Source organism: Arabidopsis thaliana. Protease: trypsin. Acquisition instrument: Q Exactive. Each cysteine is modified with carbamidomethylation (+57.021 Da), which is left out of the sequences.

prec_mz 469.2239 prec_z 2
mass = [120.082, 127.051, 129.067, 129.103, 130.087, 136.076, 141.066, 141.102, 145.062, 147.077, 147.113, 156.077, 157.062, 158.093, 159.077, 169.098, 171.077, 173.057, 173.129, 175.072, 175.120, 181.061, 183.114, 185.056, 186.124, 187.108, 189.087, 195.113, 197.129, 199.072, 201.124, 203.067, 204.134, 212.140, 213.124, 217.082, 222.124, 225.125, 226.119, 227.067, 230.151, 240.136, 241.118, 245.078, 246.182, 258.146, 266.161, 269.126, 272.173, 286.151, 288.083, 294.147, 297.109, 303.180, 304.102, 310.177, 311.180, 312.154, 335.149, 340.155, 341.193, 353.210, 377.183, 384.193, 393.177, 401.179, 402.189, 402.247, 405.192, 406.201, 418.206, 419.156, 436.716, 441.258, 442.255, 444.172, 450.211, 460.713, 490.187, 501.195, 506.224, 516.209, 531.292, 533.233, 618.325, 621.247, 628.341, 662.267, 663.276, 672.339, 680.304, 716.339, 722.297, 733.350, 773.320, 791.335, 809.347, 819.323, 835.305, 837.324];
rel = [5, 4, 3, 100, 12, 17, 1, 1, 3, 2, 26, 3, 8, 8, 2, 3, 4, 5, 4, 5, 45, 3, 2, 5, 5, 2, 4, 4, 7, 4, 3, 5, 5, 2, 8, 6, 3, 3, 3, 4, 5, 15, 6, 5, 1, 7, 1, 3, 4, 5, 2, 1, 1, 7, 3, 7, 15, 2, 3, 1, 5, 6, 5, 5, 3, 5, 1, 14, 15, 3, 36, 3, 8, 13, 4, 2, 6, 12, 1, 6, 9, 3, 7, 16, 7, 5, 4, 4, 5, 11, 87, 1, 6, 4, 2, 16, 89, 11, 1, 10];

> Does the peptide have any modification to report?
Negative.

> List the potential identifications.
KEFDNER
Posterior probability: 0.99

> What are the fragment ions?
y1 +R 175.120, y3 +NE 418.206, y4 +D 533.233, y5 +F 680.304, y6 +E 809.347, b2 +KE 258.146, y1-NH3 158.093, y2-H2O 286.151, y3-NH3 401.179, y4-NH3 516.209, y5-NH3 663.276, y6-H2O 791.335, b2-H2O 240.136, b2-NH3 241.118, a2 230.151, precursor-NH3 2+ 460.713, imm. F 120.082

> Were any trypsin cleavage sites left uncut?
1 missed: after K1.

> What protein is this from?
La protein 1 (LA1, Q93ZV7), residues 192 to 198.

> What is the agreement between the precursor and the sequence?
A theoretical m/z of 469.2223 puts the error at +3.3 ppm.

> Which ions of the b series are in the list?
b2.